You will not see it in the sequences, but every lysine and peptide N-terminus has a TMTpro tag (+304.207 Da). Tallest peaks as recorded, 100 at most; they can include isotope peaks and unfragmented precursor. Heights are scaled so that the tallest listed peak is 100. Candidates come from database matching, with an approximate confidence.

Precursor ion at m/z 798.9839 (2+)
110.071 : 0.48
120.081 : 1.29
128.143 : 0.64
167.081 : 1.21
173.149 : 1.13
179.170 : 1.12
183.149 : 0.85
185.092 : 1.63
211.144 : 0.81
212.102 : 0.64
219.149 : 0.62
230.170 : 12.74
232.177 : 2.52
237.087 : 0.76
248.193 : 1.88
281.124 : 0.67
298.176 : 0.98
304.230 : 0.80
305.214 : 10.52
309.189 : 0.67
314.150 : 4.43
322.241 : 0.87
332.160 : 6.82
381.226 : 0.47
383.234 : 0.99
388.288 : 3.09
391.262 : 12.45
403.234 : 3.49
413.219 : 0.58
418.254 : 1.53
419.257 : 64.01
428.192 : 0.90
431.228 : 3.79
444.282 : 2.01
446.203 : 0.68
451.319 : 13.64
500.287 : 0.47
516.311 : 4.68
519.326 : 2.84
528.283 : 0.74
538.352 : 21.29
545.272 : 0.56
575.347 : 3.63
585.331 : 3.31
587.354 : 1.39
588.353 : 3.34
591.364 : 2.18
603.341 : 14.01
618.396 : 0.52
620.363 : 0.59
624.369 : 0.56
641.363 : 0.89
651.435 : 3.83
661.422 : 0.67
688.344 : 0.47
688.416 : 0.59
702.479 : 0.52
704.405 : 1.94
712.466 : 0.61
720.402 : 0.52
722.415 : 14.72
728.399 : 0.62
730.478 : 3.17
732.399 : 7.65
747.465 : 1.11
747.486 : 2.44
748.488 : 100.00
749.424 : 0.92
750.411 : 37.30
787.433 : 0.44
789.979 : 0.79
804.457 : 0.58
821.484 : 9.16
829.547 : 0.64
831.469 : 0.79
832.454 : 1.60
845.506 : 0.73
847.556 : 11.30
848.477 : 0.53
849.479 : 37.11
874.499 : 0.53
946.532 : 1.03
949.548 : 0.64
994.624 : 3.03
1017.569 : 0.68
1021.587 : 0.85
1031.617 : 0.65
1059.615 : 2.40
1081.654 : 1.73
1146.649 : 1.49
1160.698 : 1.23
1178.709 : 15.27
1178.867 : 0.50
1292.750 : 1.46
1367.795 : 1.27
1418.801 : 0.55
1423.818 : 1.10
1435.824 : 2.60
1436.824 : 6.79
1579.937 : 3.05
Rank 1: NPSFVPLSK - 99%
Modifications: only the fixed ones | Precursor mass error: +0.0 ppm | Backbone bonds with an ion: 8 of 8 | From protein: Napsin-A (Napsa, O09043) | Position in protein: 59-67 | Species: Mus musculus | Order not fixed by the main ion series: none
Peaks accounted for: imm(F) (120.081), reporter (128.143), int(PS-H2O) (167.081), int(PL-CO) (183.149), int(PS) (185.092), int(PL) (211.144), int(PLS) (298.176), intact tag (305.214), int(PSF-H2O) (314.150), int(PSF) (332.160), a1 (391.262), b1 (419.257), int(PSFV) (431.228), y1 (451.319), b2 (516.311), int(PSFVP) (528.283), y2 (538.352), a3 (575.347), b3-H2O (585.331), b3 (603.341), int(PSFVPL) (641.363), y3 (651.435), a4 (722.415), y4-H2O (730.478), b4-H2O (732.399), y4 (748.488), b4 (750.411), parent-H2O^2 (789.979), a5 (821.484), y5-H2O (829.547), b5-H2O (831.469), b5-NH3 (832.454), y5 (847.556), b5 (849.479), b6 (946.532), y6 (994.624), a7 (1031.617), b7 (1059.615), y7 (1081.654), b8 (1146.649), y8-H2O (1160.698), y8 (1178.709)

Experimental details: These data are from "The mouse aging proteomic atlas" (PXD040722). Species sampled: Mus musculus. Experimental condition: strain: C57BL/6J; genotype: wild type; mixed in run: ages 6, 15, 24 and 30 months. The peptides come from proteins digested with trypsin. For these measurements the instrument was Orbitrap Fusion Lumos.